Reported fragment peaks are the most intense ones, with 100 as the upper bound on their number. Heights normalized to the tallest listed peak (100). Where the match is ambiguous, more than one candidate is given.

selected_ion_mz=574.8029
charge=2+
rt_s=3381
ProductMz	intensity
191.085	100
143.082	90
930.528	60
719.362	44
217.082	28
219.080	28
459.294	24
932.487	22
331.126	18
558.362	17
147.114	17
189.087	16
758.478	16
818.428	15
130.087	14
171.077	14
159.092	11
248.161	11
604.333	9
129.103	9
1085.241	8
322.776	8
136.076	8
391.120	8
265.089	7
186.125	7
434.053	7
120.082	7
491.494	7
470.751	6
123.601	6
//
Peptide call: SMGDSLVGALAK
Chance of being right: 90%
Elemental formula: C48H85N13O17S | Monoisotopic mass: 1147.5907 Da | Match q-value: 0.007 | Taxon: Aspergillus oryzae
Fragment ions:
129.10 → y1-H2O
130.09 → y1-NH3
147.11 → y1
191.09 → a2
219.08 → b2
459.29 → y5
558.36 → y6
758.48 → y8
930.53 → y10

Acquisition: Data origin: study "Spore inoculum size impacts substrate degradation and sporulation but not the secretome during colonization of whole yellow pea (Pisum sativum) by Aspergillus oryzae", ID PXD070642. The study covers Lathyrus oleraceus and Aspergillus oryzae RIB40. The study asks how spore inoculum size affects solid-state fermentation of whole yellow pea by Aspergillus oryzae, grown for 7 days. Aqueous extracts of colonized peas from different inoculum sizes were compared by secretome proteomics, alongside enzyme assays, colonization, biomass loss and sporulation. Conditions of this sample: material: aqueous extract of colonized pea; time: 7 days; medium: whole yellow pea (solid-state fermentation). Digestion was done with trypsin. Spectra from Orbitrap Exploris 480.